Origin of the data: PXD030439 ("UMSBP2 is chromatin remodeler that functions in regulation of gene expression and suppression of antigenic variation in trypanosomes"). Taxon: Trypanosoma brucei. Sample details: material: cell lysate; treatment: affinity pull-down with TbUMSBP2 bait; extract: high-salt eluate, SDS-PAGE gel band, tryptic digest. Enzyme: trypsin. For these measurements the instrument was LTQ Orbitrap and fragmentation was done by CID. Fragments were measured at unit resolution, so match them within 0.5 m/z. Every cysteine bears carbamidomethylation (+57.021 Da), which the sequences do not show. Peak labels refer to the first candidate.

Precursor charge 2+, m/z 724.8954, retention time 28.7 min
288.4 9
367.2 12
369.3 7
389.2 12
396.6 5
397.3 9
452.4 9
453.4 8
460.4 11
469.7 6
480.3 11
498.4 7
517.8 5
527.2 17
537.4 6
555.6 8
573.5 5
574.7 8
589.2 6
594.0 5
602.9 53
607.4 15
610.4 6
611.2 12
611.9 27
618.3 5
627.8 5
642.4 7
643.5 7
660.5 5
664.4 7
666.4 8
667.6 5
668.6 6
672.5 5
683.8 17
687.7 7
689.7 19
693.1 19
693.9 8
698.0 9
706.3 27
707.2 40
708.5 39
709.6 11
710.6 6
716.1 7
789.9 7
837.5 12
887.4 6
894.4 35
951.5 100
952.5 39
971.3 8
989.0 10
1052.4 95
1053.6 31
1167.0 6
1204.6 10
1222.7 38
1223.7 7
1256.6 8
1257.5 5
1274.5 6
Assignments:
m/z 288.4: y2+
m/z 389.2: y3+
m/z 460.4: y4+
m/z 607.4: y5+
m/z 708.5: y6+
m/z 837.5: y7+
m/z 894.4: y8+
m/z 951.5: y9+
m/z 1052.4: y10+
m/z 1222.7: y12+
m/z 611.9: y12++
m/z 668.6: y13++
m/z 397.3: b4+
m/z 498.4: b5+
m/z 1204.6: y12-H2O+
m/z 602.9: y12-H2O++
m/z 480.3: b5-H2O+
m/z 537.4: b6-H2O+
m/z 1256.6: b13-H2O+
m/z 369.3: a4+
m/z 527.2: y10++ or a6+
m/z 716.1: prec-H2O++
m/z 709.6: y6+ iso1
m/z 952.5: y9+ iso1
m/z 1053.6: y10+ iso1
m/z 1223.7: y12+ iso1
m/z 1257.5: b13-H2O+ iso1
Top candidate: IIGLTGGETM[Oxidation]ATIR
Estimated confidence: near certain
PTMs: oxidation on M10; Formula: C61H109N17O21S; Precursor mass error: +4.0 ppm; Bond coverage: 11 of 13; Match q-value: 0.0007; Protein match: Uncharacterized protein (Tb11.1380, Q4FKA8); Residues: 118-131